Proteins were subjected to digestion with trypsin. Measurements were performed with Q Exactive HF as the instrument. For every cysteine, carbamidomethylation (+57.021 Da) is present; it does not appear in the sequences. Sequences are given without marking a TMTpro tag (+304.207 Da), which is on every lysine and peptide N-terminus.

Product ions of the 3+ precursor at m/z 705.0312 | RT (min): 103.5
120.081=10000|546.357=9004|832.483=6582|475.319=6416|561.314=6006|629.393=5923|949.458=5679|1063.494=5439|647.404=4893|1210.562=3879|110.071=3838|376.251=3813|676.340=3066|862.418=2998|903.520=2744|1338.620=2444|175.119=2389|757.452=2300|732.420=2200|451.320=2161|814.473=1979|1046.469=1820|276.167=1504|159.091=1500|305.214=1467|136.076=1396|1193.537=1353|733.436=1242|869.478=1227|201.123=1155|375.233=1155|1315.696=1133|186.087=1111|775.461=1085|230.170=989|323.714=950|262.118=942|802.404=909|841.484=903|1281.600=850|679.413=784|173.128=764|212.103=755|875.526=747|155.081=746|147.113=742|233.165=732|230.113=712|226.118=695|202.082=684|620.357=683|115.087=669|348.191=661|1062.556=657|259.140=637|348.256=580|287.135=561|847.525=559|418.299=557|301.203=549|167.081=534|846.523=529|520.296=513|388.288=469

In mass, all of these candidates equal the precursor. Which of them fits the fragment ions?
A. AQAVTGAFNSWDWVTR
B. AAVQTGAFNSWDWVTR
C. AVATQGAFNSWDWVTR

Candidate C: AVATQGAFNSWDWVTR. Matched b and y ions: 15 for A, 16 for B and 18 for C.

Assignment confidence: confident, 99%
Peak identities:
175.119	y1+
276.167	y2+
375.233	y3+
561.314	y4+
676.340	y5+
862.418	y6+
949.458	y7+
1063.494	y8+
1210.562	y9+
1281.600	y10+
1338.620	y11+
376.251	b1+
475.319	b2+
546.357	b3+
647.404	b4+
775.461	b5+
832.483	b6+
903.520	b7+
259.140	y2-NH3+
1046.469	y8-NH3+
1193.537	y9-NH3+
629.393	b4-H2O+
757.452	b5-H2O+
814.473	b6-H2O+
348.256	a1+
875.526	a7+
173.128	int. VT-CO
186.087	int. QG
201.123	int. VT
202.082	int. NS
212.103	int. TQ-H2O
230.113	int. TQ
262.118	int. FN
287.135	int. TQG
120.081	immonium F
159.091	immonium W
305.214	whole tag